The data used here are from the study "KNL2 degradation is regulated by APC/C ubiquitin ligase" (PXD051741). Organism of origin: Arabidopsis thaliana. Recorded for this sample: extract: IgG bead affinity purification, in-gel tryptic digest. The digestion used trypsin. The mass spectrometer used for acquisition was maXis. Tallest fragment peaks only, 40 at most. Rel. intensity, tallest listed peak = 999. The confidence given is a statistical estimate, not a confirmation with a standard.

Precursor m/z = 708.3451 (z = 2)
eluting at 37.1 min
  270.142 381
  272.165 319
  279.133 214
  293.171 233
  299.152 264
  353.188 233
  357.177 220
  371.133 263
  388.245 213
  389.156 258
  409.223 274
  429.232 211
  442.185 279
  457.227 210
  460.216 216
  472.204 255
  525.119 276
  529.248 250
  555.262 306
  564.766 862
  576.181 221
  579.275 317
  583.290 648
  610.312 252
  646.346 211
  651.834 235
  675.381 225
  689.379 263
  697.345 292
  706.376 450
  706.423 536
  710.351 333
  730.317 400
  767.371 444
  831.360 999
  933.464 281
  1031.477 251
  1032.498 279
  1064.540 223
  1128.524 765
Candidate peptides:
* ISSPSLTM[Oxidation]SSSFR [very high]
Modifications: oxidation on M8 | Elemental formula: C59H98N16O22S | Cleavages seen: 6 of 12 | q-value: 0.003
Peak identities: b3-H2O at 270.142 | y3 at 409.223 | y10++ at 564.766 | y5 at 583.290 | y6 at 730.317 | y7 at 831.360 | y9 at 1031.477 | y10 at 1128.524